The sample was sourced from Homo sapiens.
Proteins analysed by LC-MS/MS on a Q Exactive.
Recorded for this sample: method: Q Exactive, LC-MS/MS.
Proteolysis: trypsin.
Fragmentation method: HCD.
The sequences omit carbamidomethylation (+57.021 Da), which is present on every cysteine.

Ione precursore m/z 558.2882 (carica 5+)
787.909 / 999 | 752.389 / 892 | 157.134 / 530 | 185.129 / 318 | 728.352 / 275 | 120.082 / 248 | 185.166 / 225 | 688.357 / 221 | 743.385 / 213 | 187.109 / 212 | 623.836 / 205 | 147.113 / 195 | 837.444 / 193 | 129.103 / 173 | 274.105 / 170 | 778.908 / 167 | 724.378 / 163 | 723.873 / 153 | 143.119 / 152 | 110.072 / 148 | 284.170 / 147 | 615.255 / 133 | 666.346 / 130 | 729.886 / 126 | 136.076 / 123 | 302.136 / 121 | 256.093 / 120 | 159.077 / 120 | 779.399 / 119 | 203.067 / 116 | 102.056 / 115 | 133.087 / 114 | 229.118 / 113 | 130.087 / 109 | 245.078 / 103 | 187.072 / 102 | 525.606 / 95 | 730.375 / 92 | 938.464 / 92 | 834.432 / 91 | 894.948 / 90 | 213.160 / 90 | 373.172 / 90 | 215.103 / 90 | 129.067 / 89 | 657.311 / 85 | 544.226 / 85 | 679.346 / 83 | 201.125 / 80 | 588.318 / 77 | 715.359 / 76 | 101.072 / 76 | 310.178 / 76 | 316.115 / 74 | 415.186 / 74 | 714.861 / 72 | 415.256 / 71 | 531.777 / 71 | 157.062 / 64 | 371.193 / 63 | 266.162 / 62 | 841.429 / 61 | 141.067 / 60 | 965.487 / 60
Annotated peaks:
101.072	imm. Q
102.056	imm. E
110.072	imm. H
129.067	internal-AG
129.103	y1-H2O
130.087	y1-NH3
141.067	internal-AS-H2O
147.113	y1
157.134	a2
159.077	internal-AS
185.129	b2
187.072	internal-N(deam)A
187.109	internal-DV-CO
201.125	internal-IN(deam)-CO
203.067	internal-SD
215.103	internal-DV
229.118	internal-IN(deam)
245.078	internal-DE
256.093	internal-ASD-H2O
266.162	y2-H2O
274.105	internal-ASD
284.170	y2
302.136	internal-SDV
316.115	internal-ADE
373.172	internal-ASDV
525.606	y14+++
531.777	y8++
588.318	y9++
623.836	y10++
679.346	y11-H2O++
688.357	y11++
714.861	y12-H2O++
715.359	y12-NH3++
723.873	y12++
724.378	y12++ iso1
728.352	b7
730.375	y20+++
743.385	y13-H2O++
752.389	y13++
778.908	y14-H2O++
779.399	y14-NH3++
787.909	y14++
834.432	y6
837.444	y15++
841.429	b8
894.948	y16++
938.464	y17++
965.487	y18-NH3++
Best hit: ALIN(deam)ADELASDVAGAEALLDRHQEHK [firm]
Mods: deamidation on N4
Molecular formula: C118H191N35O43
Mass error: +7.6 ppm
Bond coverage: 17 of 25
Source protein: Spectrin alpha chain, non-erythrocytic 1 (SPTAN1, Q13813)
Residues: 382-407
Protein's organism: Homo sapiens